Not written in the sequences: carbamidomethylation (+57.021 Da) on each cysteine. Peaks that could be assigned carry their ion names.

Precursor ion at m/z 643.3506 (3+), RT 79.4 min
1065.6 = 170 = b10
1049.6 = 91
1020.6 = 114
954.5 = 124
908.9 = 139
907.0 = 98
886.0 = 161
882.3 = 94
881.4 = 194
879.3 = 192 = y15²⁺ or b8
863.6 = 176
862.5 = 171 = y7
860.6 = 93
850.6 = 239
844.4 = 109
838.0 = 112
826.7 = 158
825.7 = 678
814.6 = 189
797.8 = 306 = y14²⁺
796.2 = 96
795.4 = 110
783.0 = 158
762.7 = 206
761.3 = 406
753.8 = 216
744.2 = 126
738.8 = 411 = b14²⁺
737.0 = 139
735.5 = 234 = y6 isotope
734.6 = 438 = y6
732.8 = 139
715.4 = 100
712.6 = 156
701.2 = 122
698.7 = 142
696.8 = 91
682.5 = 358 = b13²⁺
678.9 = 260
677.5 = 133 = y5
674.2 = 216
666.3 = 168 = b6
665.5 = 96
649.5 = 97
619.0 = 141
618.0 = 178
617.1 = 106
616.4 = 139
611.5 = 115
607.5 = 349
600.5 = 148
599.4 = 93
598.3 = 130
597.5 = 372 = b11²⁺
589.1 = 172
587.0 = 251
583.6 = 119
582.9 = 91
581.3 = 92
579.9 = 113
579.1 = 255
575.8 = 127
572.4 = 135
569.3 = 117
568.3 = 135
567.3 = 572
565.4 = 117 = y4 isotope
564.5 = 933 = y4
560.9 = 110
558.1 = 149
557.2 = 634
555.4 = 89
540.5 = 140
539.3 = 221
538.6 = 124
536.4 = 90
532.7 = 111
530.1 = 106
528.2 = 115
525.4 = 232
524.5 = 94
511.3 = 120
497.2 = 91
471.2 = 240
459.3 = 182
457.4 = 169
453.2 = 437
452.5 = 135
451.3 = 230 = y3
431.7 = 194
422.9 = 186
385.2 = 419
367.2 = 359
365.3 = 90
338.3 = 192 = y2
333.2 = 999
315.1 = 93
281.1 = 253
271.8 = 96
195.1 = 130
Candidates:
1) GLYQGFNVSVQGIIIYR isolated at M+1	likely, 75%
Observed mass: 1927.030 Da (M+1 peak)

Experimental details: The study's record names Mus musculus and Rattus norvegicus. Peptides were produced with trypsin as the protease. The spectra were recorded with CID fragmentation. Expect fragment mass errors of up to 0.5 m/z.